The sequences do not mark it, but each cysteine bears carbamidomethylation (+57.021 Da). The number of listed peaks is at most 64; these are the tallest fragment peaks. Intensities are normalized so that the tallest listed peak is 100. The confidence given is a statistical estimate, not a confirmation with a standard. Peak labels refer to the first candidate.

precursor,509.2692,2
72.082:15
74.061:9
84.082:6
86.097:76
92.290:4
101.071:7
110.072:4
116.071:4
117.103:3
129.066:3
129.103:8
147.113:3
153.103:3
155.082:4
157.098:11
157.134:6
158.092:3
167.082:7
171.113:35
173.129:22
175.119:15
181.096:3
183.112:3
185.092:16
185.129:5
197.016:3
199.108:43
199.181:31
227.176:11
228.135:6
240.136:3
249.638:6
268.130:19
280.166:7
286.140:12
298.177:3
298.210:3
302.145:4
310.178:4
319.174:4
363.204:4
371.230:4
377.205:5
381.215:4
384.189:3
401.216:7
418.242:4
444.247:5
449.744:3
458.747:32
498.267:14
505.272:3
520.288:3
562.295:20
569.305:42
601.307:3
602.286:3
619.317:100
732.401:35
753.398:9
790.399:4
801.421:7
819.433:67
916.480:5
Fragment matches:
  175.119 y1 +R
  319.174 y3 +GS
  418.242 y4 +V
  505.272 y5 +S
  562.295 y6 +G
  619.317 y7 +G
  732.401 y8 +L
  819.433 y9 +S
  916.480 y10 +P
  458.747 y10^2
  199.108 b2 +TP
  286.140 b3 +S
  158.092 y1-NH3
  302.145 y3-NH3
  401.216 y4-NH3
  601.307 y7-H2O
  602.286 y7-NH3
  801.421 y9-H2O
  449.744 y10-H2O^2
  181.096 b2-H2O
  268.130 b3-H2O
  381.215 b4-H2O
  74.061 a1
  171.113 a2
  129.103 internal VG-CO
  157.098 internal VG
  167.082 internal PS-H2O
  185.092 internal PS
  228.135 internal LGG
  280.166 internal PSL-H2O
  298.177 internal PSL
  72.082 imm(V)
  86.097 imm(L/I)
Rank 1: TPSLGGSVGSR 0.99
PTMs: none
Chemical formula: C41H72N14O16
Intensity explained: 72%
Backbone bonds with an ion: 9 of 10
Stretches of unproven order: G9-S10

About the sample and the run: Source organism: Fusarium graminearum. Sample details: extract: stress granule-enriched fraction. The protease here was trypsin. Data acquired on Q Exactive.